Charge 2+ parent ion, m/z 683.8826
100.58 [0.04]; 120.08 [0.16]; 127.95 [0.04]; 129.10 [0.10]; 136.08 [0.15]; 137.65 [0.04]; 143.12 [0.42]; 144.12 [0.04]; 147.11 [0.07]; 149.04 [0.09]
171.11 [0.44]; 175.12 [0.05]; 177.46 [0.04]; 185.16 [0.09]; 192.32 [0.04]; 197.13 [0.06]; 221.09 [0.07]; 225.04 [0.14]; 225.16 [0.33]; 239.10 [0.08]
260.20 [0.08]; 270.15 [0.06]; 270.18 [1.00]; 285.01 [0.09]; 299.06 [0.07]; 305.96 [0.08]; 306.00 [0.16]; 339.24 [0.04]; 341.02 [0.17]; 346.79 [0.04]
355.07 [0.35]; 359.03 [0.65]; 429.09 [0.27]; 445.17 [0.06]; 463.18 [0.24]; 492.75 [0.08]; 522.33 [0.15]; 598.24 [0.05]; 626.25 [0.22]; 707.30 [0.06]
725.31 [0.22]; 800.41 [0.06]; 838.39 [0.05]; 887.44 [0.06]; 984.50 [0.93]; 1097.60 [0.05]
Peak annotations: y_1 at 147.11; y_2 at 260.20; y_4 at 522.33; y_6 at 800.41; y_7 at 887.44; y_8 at 984.50; y_8^2 at 492.75; y_9 at 1097.60; b_2 at 171.11; b_3 at 270.18; y_1-H2O at 129.10; a_2 at 143.12; PSYD internal at 463.18; PSYDY internal at 626.25; PSYDYV internal at 725.31; imm. Y at 136.08; a_2 isotope at 144.12
Call: GLVIPSYDYVLK
Posterior probability: 99%
Mods: none | Elemental formula: C66H103N13O18 | Precursor mass error: -2.7 ppm | Explained intensity: 55% | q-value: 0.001 | Protein: Glycine--tRNA ligase alpha subunit (glyQ, Q182B9) | Residues: 227-238 | Order not shown by the fragments: G1-L2, Y7-D8, Y9-V10

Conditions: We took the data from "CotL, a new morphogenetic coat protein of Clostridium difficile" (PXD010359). The sample comes from Clostridioides difficile 630. Recorded for this sample: strain: 630; material: spores; extract: total spore proteins, urea 8 M. The digestion used trypsin. Recorded with HCD fragmentation (instrument: Q Exactive HF).